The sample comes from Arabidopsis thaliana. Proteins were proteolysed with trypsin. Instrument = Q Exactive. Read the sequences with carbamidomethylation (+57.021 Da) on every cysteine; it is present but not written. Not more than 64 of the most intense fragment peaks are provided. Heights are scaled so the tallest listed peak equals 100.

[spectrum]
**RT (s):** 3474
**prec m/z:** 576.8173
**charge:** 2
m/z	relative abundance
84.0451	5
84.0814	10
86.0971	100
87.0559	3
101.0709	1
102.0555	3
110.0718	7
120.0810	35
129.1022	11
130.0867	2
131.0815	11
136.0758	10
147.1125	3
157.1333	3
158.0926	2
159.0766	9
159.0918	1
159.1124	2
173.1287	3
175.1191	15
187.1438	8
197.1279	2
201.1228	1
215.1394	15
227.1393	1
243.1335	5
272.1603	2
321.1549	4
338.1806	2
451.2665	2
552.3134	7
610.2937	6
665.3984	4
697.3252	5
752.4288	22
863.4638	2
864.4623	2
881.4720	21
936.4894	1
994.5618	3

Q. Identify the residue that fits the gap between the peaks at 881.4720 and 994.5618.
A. The spacing comes out at 113.0898. That corresponds to leucine or isoleucine (L/I), residue mass 113.0841.

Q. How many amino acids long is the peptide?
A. The peptide has 10 residues.

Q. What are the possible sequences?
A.
- SAIESLTLYR, probability 99%

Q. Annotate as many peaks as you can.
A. 86.0971 (imm. L/I), 752.4288 (y6), 881.4720 (y7), 175.1191 (y1), 215.1394 (internal LT), 131.0815 (a2), 136.0758 (imm. Y), 159.0766 (b2), 187.1438 (internal LT-28), 552.3134 (y4), 243.1335 (internal IE), 84.0451 (imm. E-18), 665.3984 (y5), 321.1549 (y2-17), 102.0555 (imm. E), 173.1287 (internal SL-28), 994.5618 (y8), 864.4623 (y7-18 isotope), 197.1279 (internal LT-18), 158.0926 (y1-17), 863.4638 (y7-18), 338.1806 (y2), 451.2665 (y3), 272.1603 (b3), 201.1228 (internal SL)

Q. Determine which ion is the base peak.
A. The signal at m/z 86.0971 corresponds to imm. L/I, namely the immonium ion of leucine or isoleucine.

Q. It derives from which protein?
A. Protein LYK5 (LYK5, O22808), residues 352 to 361 (shared; other genes: 1).

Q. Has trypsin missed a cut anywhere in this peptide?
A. No missed cleavages.

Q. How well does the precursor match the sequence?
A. With a calculated m/z of 576.8166, the error comes to +1.2 ppm.